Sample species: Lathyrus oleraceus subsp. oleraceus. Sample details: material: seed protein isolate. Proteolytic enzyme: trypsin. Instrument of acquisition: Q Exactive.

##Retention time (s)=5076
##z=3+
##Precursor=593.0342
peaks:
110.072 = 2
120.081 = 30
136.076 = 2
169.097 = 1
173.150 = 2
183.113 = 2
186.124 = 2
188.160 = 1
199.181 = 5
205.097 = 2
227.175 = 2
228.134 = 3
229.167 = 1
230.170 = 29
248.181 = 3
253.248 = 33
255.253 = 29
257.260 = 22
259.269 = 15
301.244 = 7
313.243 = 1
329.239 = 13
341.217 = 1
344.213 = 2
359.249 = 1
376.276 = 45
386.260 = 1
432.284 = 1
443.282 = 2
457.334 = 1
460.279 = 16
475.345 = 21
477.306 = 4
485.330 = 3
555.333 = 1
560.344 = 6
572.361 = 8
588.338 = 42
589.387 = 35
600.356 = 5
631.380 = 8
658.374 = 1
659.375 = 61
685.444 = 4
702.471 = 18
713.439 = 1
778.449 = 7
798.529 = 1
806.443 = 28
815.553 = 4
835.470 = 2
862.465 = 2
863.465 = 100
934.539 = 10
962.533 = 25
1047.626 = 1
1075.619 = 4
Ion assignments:
120.081 F immonium
199.181 internal LL-CO
205.097 internal FG
227.175 internal LL
228.134 internal LN
230.170 intact tag
301.244 a1
329.239 b1
341.217 internal LLN
359.249 y1-NH3
376.276 y1
432.284 a2
457.334 y2-H2O
460.279 b2
475.345 y2
560.344 a3
572.361 y3-NH3
588.338 b3
589.387 y3
631.380 a4
659.375 b4
685.444 y4-NH3
702.471 y4
778.449 a5
798.529 y5-NH3
806.443 b5
815.553 y5
835.470 a6
863.465 b6
934.539 a7
962.533 b7
1047.626 a8
1075.619 b8
Candidates, best first:
* [TMT6plex]-VMQAFGVLLNVK[TMT6plex] | 0.99
Calculated monoisotopic mass: 1776.0737 Da | Precursor mass error: +4.0 ppm | Intensity explained: 80% | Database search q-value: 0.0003 | Protein: Hsp70-Hsp90 organizing protein 2 (KIW84_025240, A0A9D4YIN8) | Order not fixed by the main ion series: none